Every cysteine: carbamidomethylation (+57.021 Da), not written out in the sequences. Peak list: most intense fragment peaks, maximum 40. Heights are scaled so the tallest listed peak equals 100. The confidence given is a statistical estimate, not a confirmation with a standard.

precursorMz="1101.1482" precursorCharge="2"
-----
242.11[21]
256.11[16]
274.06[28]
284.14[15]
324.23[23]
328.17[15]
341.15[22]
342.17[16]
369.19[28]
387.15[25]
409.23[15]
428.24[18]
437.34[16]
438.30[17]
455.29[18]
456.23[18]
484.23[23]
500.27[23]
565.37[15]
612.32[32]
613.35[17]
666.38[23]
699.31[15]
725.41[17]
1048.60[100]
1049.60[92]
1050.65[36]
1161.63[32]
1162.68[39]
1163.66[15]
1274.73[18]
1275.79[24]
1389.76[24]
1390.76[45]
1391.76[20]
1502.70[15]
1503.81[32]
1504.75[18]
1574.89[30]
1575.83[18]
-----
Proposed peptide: GDTLLQALDLLPLLIQTVEK[Label:13C(6)15N(2)] [0.99]
Chemical formula: C94[13C]6H173N21[15N]2O31 | Precursor mass error: +0.4 ppm | Matched intensity: 40% | Bonds covered: 12 of 19 | From protein: Stalled ribosome sensor GCN1 (GCN1, Q92616) | Location: 456-475 | Organism: Homo sapiens | Measured neutral mass: 2200.282 Da | Residues whose order the peaks leave open: G1-T3, Q6-A7, P12-L14, T17-V18, E19-K20
Fragment matches: 256.11 b3-H2O | 274.06 b3 | 284.14 y2 | 369.19 b4-H2O | 387.15 b4 | 484.23 y4 | 500.27 b5 | 612.32 y5 | 613.35 y5 iso1 | 699.31 b7 | 725.41 y6 | 1048.60 y9 | 1161.63 y10 | 1274.73 y11 | 1389.76 y12

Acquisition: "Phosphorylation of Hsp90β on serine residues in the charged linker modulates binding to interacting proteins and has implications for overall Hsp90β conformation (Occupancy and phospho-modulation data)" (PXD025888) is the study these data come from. Species: Homo sapiens. MS used: Orbitrap Fusion. The fragment scans are low resolution (about ±0.5 m/z).